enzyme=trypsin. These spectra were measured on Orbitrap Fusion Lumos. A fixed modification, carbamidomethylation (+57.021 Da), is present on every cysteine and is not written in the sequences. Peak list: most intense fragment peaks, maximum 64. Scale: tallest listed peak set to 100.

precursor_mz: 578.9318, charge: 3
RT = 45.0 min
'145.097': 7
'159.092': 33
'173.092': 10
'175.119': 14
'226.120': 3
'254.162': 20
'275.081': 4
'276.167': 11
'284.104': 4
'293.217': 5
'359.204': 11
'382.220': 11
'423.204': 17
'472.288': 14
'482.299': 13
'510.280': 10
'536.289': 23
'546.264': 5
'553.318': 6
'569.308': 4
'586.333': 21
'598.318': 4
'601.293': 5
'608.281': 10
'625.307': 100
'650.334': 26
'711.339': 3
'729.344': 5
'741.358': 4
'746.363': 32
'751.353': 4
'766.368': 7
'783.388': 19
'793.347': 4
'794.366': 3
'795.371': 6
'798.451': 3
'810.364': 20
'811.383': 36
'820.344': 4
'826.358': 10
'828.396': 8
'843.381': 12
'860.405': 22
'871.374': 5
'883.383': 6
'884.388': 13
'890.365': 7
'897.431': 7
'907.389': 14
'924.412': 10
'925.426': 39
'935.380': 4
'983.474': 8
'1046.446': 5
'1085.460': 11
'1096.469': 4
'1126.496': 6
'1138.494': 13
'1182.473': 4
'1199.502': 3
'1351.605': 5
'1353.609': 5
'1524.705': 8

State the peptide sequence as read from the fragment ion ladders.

Precursor at m/z 578.9318 and 3+, hence neutral mass 1733.774 Da.

y series, reading in from the C-terminus, initial value water plus a proton (19.018):
y1 175.119: +156.101 = R
y2 276.167: +101.048 = T
y3 423.204: +147.037 = M(+15.99)
y4 536.289: +113.085 = L/I
y5 650.334: +114.045 = N
y6 810.364: +160.030 = C(+57.02)
y7 924.412: +114.048 = N
From the final y ion to the full peptide (MH+): 810.37 = a gap, not read here

From the N-terminus, the b series, with one proton (1.007) as its origin:
b2 254.162: +253.155 = a gap consistent with P + R
b3 382.220: +128.058 = Q
b4 510.280: +128.060 = Q
b5 625.307: +115.027 = D
b6 811.383: +186.076 = W
b7 925.426: +114.043 = N
b8 1085.460: +160.034 = C(+57.02)
b9 1199.502: +114.042 = N

These singly charged ions give only part of the sequence: [253.155]QQDWNCNLM(+15.99)TR. Mass does not tell L from I, so L stands for either.

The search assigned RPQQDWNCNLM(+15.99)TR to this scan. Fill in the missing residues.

253.155 Da is RP, whose residues add up to 253.154.
Its calculated mass is 1733.773 Da, and the precursor gives 1733.774.

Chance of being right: 0.99
Assignments: 625.307 (b5) | 925.426 (b7) | 811.383 (b6) | 159.092 (imm. W) | 746.363 (y6-CH4SO) | 650.334 (y5) | 536.289 (y4) | 860.405 (y7-CH4SO) | 586.333 (y5-CH4SO) | 810.364 (y6) | 254.162 (b2) | 783.388 (a6) | 423.204 (y3) | 472.288 (y4-CH4SO) | 907.389 (y7-NH3) | 175.119 (y1) | 276.167 (y2) | 382.220 (b3) | 1085.460 (b8) | 359.204 (y3-CH4SO) | 608.281 (b5-NH3) | 510.280 (b4) | 924.412 (y7) | 897.431 (a7) | 275.081 (internal-NC) | 1182.473 (b9-NH3) | 226.120 (internal-PQ) | 794.366 (b6-NH3) | 1199.502 (b9)